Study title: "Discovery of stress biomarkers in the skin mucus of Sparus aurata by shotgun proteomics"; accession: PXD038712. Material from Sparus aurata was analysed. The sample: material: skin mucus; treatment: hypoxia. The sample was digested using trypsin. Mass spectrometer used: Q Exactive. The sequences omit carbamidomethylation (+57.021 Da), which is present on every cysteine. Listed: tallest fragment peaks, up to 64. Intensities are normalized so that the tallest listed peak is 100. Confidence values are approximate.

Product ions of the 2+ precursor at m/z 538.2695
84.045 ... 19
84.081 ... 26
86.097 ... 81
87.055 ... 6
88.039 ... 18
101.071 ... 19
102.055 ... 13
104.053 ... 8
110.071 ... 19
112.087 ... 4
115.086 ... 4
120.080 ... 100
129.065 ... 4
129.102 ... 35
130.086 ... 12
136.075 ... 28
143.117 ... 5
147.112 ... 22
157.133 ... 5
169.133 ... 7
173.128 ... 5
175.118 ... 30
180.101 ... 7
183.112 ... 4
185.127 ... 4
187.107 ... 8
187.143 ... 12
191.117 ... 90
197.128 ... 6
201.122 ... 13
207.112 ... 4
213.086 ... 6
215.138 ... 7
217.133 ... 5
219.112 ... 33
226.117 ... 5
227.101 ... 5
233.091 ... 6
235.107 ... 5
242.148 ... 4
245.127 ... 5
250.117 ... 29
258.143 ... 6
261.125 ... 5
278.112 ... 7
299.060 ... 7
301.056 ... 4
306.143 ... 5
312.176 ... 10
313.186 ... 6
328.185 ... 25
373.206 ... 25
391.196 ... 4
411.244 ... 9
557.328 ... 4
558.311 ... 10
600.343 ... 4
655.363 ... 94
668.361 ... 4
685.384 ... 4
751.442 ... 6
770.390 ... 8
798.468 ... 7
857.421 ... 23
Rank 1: AFSDPFVHR - confident
Modifications: none
Error: -0.2 ppm
Backbone bonds with an ion: 7 of 8
Protein's organism: Sparus aurata
Precursor neutral mass: 1074.524 Da
Order not fixed by the main ion series: A1-F2
Assigned peaks: y1 +R 175.118, y2 +H 312.176, y3 +V 411.244, y4 +F 558.311, y5 +P 655.363, y5^2 328.185, y6 +D 770.390, y7 +S 857.421, b2 +AF 219.112, b3 +S 306.143, a2 191.117, int(FS-CO) 207.112, int(DP) 213.086, int(PF-CO) 217.133, int(FS) 235.107, int(PF) 245.127, D immonium 88.039, H immonium 110.071, R-NH3 immonium 112.087, F immonium 120.080